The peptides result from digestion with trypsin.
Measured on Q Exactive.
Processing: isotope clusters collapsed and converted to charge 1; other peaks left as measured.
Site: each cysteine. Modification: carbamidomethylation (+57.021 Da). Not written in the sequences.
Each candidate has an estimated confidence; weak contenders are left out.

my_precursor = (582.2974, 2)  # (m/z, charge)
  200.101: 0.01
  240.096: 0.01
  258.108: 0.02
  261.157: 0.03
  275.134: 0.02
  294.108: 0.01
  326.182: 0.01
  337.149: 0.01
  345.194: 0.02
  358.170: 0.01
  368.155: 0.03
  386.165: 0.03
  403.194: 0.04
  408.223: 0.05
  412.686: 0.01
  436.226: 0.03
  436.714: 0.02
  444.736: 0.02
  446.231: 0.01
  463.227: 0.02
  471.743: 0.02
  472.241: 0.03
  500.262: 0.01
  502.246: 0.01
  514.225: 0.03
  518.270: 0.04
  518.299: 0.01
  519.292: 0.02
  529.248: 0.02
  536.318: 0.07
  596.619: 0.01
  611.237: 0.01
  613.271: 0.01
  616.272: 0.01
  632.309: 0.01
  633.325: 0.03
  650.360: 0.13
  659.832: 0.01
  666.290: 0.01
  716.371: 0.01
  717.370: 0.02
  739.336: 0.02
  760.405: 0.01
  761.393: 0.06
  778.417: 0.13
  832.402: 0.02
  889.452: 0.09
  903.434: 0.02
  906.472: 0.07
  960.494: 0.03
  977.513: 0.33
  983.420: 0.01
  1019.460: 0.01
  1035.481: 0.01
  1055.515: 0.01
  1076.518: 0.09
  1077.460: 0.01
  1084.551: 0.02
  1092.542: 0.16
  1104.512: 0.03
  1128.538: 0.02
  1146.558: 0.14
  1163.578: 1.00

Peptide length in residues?
Residue count: 10.

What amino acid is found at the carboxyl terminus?
K, that is, lysine.

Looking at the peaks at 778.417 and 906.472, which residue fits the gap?
gap=128.055; residue=glutamine (Q); residue mass=128.059

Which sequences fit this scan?
1) ADAQQNKFNK (prob. 99%)

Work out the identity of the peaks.
1163.58 = p, 977.51 = y8, 1092.54 = y9, 778.42 = y6, 650.36 = y5, 889.45 = y7-NH3, 906.47 = y7, 536.32 = y4, 761.39 = y6-NH3, 408.22 = y3, 518.27 = internal-QNKF, 368.16 = b4-H2O, 261.16 = y2, 960.49 = y8-NH3, 386.17 = b4, 514.23 = b5, 258.11 = b3, 739.34 = b7-NH3, 903.43 = b8, 519.29 = y4-NH3, 240.10 = b3-H2O, 358.17 = a4, 611.24 = b6-NH3, 200.10 = internal-AQ

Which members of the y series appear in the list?
y2, y3, y4, y5, y6, y7, y8 and y9.

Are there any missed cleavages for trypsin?
Yes: after K7 (1 in all).

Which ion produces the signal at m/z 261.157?
The peak at m/z 261.157 belongs to y2, i.e. the last 2 residues (NK), charge 1+.

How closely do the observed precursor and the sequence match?
The theoretical m/z is 582.2938, which gives an error of +6.1 ppm.